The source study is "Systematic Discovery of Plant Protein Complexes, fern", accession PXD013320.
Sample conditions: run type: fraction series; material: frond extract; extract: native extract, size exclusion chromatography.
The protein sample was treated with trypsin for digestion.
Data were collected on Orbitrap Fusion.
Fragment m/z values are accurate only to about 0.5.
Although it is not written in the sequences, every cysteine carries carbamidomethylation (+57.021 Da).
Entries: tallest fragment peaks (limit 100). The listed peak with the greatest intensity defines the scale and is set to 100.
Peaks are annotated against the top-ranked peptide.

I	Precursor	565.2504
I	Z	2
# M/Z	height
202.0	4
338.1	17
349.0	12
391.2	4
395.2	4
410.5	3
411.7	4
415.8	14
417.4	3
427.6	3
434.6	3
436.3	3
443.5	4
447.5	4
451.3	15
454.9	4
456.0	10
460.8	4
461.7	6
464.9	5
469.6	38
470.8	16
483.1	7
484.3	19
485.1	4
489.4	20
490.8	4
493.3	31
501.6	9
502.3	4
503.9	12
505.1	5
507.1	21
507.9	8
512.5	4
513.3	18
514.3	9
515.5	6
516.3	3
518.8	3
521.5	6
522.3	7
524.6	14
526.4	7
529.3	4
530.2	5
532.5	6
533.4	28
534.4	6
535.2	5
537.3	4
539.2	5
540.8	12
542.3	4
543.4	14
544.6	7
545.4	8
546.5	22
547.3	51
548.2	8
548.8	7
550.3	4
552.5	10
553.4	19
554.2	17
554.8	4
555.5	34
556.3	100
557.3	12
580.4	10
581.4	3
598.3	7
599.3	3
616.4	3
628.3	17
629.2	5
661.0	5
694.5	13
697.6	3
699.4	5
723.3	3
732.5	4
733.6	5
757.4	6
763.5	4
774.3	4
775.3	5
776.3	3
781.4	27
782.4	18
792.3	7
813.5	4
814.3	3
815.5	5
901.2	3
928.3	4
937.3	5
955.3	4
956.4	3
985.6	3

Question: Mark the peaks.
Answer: 202.0 b3 | 338.1 y2 | 349.0 b4 | 436.3 b5 | 451.3 y3 | 493.3 y8++ | 550.3 b6 | 556.3 precursor-H2O++ | 580.4 y4 | 581.4 y4 iso1 | 694.5 y5 | 763.5 y6-H2O | 774.3 b8-H2O | 775.3 b8-NH3 | 776.3 b8-NH3 iso1 | 781.4 y6 | 792.3 b8 | 937.3 b9-H2O | 955.3 b9 | 956.4 b9 iso1

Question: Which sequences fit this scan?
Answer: SGGM[Oxidation]SNELYR
Match confidence: 99%
Close rivals: none

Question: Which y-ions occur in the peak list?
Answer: y2, y3, y4, y5, y6 and y8.

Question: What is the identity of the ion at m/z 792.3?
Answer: Ion: b8. m/z: 792.3. Corresponds to the first 8 residues (SGGMSNEL), charge 1+.